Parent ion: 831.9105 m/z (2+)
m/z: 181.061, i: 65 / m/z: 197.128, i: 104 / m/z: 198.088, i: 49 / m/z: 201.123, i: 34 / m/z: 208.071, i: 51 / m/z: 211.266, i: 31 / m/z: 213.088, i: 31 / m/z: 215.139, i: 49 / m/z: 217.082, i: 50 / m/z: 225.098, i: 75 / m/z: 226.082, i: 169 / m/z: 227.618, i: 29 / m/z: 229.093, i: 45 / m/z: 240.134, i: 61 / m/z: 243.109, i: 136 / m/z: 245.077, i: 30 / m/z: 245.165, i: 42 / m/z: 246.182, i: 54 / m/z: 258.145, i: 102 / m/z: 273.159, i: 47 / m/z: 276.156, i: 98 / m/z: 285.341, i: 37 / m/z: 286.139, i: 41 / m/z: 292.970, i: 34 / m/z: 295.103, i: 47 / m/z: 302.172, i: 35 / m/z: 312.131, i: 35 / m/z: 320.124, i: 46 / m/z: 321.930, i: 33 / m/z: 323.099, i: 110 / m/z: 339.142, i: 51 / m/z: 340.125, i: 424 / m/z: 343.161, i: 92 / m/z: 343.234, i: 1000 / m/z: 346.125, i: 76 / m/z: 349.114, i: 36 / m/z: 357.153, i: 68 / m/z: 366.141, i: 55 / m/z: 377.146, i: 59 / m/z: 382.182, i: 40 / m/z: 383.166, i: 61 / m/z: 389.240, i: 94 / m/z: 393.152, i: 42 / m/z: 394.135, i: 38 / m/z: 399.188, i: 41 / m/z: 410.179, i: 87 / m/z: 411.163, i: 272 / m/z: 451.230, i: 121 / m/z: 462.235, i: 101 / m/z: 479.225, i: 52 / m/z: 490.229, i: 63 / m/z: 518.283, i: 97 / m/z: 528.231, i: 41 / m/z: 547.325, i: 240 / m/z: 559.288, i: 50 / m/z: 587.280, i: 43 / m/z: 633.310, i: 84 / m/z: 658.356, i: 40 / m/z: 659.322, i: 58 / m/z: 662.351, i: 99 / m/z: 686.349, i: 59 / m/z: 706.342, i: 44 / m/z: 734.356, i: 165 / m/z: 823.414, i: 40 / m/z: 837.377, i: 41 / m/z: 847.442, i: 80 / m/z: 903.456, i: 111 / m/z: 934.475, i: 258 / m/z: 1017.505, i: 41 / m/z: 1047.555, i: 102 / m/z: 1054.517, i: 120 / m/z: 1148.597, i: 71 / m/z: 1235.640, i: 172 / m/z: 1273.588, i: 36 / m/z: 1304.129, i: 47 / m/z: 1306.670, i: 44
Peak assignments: y2 +EK at 276.156, y3 +L at 389.240, y4 +E at 518.283, y5 +D at 633.310, y6 +T at 734.356, y7 +I at 847.442, y8 +S at 934.475, y9 +I at 1047.555, y10 +T at 1148.597, y11 +S at 1235.640, y12 +A at 1306.670, b2 +QN at 243.109, b3 +N at 357.153, y2-H2O at 258.145, b2-H2O at 225.098, b2-NH3 at 226.082, b3-H2O at 339.142, b3-NH3 at 340.125, b4-H2O at 410.179, b4-NH3 at 411.163, STI internal at 302.172, TDE internal at 346.125
Proposed peptide: QNNASTISITDELEK
Confidence in the match: confident, 99%
Modifications: none; Formula: C68H115N19O29; Explained intensity: 40%; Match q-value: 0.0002; Taxon: Chlorobaculum tepidum; Observed mass: 1661.806 Da

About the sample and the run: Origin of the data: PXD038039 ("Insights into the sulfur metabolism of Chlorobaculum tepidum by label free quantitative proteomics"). Species sampled: Chlorobaculum tepidum TLS. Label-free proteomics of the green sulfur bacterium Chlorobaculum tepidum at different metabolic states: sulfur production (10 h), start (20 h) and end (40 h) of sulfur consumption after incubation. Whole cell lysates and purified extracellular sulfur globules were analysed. Cleaved with trypsin. Precursors were fragmented using HCD.